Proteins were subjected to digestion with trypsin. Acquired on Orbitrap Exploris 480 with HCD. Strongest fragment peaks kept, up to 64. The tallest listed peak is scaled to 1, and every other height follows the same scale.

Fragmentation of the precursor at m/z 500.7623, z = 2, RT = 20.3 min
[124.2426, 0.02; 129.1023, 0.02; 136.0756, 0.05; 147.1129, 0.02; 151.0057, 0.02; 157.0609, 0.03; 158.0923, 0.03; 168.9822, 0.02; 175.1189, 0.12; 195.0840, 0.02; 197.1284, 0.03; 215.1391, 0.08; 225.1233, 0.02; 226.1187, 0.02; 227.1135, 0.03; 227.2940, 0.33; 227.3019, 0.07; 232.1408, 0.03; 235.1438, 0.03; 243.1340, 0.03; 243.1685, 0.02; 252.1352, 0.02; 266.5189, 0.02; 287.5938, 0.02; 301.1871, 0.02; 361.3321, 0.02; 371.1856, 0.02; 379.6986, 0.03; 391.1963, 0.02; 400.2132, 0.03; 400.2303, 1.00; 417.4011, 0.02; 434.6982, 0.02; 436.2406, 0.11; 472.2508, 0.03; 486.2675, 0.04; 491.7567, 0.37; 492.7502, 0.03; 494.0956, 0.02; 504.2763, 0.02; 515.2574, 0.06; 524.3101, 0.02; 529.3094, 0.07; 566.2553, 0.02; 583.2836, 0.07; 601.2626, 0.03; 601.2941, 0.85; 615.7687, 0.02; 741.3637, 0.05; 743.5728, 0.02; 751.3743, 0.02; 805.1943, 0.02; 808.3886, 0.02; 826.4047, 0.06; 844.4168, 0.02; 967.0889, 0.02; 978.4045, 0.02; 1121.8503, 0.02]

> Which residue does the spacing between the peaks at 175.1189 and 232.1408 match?
For a gap of 57.0219, the match is glycine (G), with residue mass 57.0215.

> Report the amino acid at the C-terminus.
R, arginine.

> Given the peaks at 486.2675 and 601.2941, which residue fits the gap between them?
Gap of 115.0266 observed, consistent with residue mass 115.0269 for aspartate (D).

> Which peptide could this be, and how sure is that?
ELSRDPAGR - 0.99

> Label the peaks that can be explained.
y1 175.1189, y2 232.1408, y4 400.2303, y5 515.2574, y7^2+ 379.6986, y8^2+ 436.2406, b2 243.1340, b4 486.2675, b5 601.2941, b8 826.4047, y1-NH3 158.0923, y7-NH3 741.3637, y7-NH3^2+ 371.1856, b2-H2O 225.1233, b5-H2O 583.2836, b7-H2O 751.3743, b8-H2O 808.3886, a2 215.1391, prec-H2O^2+ 491.7567, internal PAG 226.1187, internal LSRD 472.2508

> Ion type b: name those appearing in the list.
b2, b4, b5 and b8.

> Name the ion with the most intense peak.
m/z 400.2303 is assigned as y4, that is, the last 4 residues (PAGR), charge 1+.